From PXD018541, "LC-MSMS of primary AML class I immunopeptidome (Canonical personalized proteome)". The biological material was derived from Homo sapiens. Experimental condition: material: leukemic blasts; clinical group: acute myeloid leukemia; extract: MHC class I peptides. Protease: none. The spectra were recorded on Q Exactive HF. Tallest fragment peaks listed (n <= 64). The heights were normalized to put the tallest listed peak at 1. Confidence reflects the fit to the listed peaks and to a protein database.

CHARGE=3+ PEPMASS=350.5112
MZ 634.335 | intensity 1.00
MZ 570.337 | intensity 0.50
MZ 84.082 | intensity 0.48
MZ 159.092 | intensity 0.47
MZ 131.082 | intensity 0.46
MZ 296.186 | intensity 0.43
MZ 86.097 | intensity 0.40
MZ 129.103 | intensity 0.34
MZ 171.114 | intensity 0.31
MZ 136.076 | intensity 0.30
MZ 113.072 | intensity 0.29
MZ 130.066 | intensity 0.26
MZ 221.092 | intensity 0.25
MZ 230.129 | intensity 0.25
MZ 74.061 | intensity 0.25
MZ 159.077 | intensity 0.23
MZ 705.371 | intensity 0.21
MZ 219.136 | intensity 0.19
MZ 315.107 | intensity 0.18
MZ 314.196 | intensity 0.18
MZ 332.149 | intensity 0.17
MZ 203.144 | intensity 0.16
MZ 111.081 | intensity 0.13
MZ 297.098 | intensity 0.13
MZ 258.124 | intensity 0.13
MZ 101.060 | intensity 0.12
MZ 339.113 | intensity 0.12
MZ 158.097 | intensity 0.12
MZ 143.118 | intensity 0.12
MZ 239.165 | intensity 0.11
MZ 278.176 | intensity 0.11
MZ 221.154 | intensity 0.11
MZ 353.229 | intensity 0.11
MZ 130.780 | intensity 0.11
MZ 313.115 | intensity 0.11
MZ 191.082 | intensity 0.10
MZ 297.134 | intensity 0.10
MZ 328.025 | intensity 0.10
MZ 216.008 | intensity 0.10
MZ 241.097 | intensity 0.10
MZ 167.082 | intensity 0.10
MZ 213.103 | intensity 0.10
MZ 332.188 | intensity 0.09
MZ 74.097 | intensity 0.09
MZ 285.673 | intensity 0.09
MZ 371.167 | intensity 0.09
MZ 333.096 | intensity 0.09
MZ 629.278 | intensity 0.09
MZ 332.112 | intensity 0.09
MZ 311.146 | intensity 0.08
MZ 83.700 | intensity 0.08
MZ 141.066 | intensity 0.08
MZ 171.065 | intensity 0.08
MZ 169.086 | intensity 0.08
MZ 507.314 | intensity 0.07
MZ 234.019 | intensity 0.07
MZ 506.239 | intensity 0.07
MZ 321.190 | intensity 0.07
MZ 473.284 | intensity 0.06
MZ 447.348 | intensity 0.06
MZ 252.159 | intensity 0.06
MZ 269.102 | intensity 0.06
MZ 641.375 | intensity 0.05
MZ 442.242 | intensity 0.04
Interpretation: GTWAPM(ox)RSK (0.95)
Explained intensity: 37%
Cleavages seen: 4 of 8
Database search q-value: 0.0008
Taxon: Homo sapiens
Order not fixed by the main ion series: G1-T2, P5-S8
Peak assignments: 74.061 y1++, 84.082 Imm-K-NH3, 129.103 y1-H2O, 131.082 a2, 141.066 b2-H2O, 159.077 b2, 159.092 Imm-W, 473.284 y4-CH4SO, 570.337 y5-CH4SO, 634.335 y5, 641.375 y6-CH4SO, 705.371 y6